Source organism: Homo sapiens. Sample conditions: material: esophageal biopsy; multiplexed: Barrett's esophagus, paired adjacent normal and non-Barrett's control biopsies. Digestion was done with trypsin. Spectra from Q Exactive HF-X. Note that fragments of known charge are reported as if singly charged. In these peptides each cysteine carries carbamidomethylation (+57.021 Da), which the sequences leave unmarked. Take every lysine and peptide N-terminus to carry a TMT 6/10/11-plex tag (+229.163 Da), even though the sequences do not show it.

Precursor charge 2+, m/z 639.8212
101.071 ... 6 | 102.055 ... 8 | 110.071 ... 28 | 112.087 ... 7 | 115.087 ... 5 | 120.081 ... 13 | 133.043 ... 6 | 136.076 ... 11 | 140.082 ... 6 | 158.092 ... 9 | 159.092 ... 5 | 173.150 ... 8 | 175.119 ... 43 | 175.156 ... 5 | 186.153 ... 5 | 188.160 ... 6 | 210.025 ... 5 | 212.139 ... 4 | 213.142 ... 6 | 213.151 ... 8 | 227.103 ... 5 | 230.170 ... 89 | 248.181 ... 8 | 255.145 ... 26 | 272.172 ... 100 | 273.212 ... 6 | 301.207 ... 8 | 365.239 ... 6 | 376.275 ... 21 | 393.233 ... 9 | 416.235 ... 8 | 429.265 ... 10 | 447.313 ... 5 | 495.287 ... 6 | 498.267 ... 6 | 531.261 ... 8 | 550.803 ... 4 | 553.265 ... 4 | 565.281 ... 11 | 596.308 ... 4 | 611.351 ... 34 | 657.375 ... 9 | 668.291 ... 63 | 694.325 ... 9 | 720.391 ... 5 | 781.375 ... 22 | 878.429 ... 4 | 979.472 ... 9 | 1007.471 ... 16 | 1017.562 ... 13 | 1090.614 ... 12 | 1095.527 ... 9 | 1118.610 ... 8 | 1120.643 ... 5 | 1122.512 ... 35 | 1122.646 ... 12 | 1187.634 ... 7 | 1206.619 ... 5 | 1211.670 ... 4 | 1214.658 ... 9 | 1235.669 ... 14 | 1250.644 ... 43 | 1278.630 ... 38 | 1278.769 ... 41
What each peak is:
175.119: y1
272.172: y2
498.267: y4
611.351: y5
393.233: b1
553.265: b2
668.291: b3
781.375: b4
878.429: b5
1007.471: b6
158.092: y1-NH3
255.145: y2-NH3
365.239: a1
979.472: a6
1278.630: precursor
102.055: immonium E
112.087: immonium R-NH3
133.043: immonium C(cam)
136.076: immonium Y
230.170: intact tag
Peptide call: YCDLPEPR, 99%
PTMs: only the fixed ones
Theoretical neutral mass: 1277.6277 Da
Precursor error: +0.1 ppm
Cleavages seen: 7 of 7
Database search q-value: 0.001
Protein: Serotransferrin (TF, P02787)
Cleavage: one end was not made by the enzyme
Order not fixed by the main ion series: none